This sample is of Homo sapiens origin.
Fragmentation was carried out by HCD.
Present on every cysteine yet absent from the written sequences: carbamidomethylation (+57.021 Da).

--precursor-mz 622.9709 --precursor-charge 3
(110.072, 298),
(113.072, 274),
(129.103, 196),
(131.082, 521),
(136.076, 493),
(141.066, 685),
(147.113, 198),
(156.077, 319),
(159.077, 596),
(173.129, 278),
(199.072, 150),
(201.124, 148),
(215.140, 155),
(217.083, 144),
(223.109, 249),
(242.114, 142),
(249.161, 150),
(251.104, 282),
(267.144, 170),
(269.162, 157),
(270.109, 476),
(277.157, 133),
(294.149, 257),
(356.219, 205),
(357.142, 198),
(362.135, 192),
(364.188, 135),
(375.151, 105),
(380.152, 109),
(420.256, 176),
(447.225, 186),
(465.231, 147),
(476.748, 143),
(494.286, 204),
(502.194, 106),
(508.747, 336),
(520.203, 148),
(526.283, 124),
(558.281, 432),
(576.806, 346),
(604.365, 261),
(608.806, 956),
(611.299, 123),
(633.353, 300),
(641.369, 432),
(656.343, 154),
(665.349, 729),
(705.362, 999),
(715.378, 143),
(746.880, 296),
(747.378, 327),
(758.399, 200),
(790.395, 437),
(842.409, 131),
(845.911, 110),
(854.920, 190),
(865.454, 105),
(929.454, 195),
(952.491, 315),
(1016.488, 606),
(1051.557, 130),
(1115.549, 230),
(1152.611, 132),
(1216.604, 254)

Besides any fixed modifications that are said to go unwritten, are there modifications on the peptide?
Yes; oxidation on M16.

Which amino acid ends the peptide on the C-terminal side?
K, that is, lysine.

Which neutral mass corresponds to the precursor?
That works out to 1865.891 Da: (m/z − 1.00728) × 3.

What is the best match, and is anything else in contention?
  GTESYLTVSSHPNSLM[Oxidation]K, 99%

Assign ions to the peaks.
147.113 y1+, 294.149 y2+, 705.362 y6+, 929.454 y8+, 465.231 y8++, 1016.488 y9+, 508.747 y9++, 1115.549 y10+, 558.281 y10++, 1216.604 y11+, 608.806 y11++, 665.349 y12++, 746.880 y13++, 790.395 y14++, 854.920 y15++, 159.077 b2+, 375.151 b4+, 129.103 y1-H2O+, 641.369 y6-CH4SO+, 865.454 y8-CH4SO+, 952.491 y9-CH4SO+, 476.748 y9-CH4SO++, 1051.557 y10-CH4SO+, 526.283 y10-CH4SO++, 1152.611 y11-CH4SO+, 576.806 y11-CH4SO++, 633.353 y12-CH4SO++, 656.343 y12-H2O++, 758.399 y14-CH4SO++, 845.911 y15-H2O++, 141.066 b2-H2O+, 270.109 b3-H2O+, 357.142 b4-H2O+, 520.203 b5-H2O+, 131.082 a2+, 173.129 int. TV-CO, 199.072 int. ES-H2O, 201.124 int. TV, 215.140 int. LT, 217.083 int. ES, 223.109 int. SY-CO, 249.161 int. YL-CO, 251.104 int. SY, 277.157 int. YL, 364.188 int. SYL, 110.072 H immonium, 136.076 Y immonium, 747.378 y13++ isotope

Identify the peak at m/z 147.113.
m/z 147.113, ion y1+, the last residue (K), charge 1+.

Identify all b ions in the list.
b2 and b4.